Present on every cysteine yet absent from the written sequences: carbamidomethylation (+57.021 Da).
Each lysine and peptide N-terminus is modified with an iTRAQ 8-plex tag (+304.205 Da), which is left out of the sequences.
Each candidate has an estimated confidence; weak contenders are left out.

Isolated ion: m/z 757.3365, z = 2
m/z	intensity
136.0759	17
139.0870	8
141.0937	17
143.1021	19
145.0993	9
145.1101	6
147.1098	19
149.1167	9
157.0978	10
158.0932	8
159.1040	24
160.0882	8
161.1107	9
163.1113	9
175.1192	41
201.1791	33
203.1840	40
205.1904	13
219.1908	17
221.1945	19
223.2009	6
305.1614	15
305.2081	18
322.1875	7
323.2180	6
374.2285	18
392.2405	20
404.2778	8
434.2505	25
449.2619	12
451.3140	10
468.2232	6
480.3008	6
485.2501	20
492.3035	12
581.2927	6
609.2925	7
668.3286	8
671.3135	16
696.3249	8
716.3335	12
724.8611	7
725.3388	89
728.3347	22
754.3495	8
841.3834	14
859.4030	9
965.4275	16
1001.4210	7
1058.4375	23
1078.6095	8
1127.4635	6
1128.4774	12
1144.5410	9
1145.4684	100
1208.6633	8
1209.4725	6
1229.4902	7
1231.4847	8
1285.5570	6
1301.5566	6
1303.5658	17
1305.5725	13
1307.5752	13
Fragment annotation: 175.1192 y1+ +R, 322.1875 y2+ +F, 485.2501 y3+ +Y, 671.3135 y5+ +GE, 392.2405 b1+ +S, 449.2619 b2+ +G, 609.2925 b3+ +C, 696.3249 b4+ +S, 158.0932 y1-NH3+, 305.1614 y2-NH3+, 468.2232 y3-NH3+, 754.3495 y6-CH4SO+, 841.3834 y7-CH4SO+, 1058.4375 y9-CH4SO+, 965.4275 b7-CH4SO+, 581.2927 a3+, 668.3286 a4+, 725.3388 p-CH4SO++, 136.0759 imm Y
Candidate: SGCSM[Oxidation]GEYFR
Posterior probability: 99%
Mass error: -3.9 ppm; Intensity explained: 34%; Bonds covered: 8 of 9; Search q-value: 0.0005; Precursor neutral mass: 1512.658 Da; Peptide ends: one end was not made by the enzyme; Order not shown by the fragments: G6-E7

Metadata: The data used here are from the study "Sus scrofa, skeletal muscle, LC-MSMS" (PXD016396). The sample derives from Sus scrofa domesticus. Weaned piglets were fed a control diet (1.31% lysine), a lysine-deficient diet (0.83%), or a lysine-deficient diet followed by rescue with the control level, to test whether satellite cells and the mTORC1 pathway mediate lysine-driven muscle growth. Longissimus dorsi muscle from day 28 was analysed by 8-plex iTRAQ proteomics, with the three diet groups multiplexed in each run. Recorded for this sample: run type: fraction series; strain: Duroc x Landrace x Large White crossbred; material: longissimus dorsi skeletal muscle; multiplexed diets: control (1.31% lysine), lysine deficiency (0.83% lysine), lysine rescue, pooled reference; fraction: 10. Protein cleavage by trypsin. The measurements used Orbitrap Fusion as the mass spectrometer and HCD for fragmentation.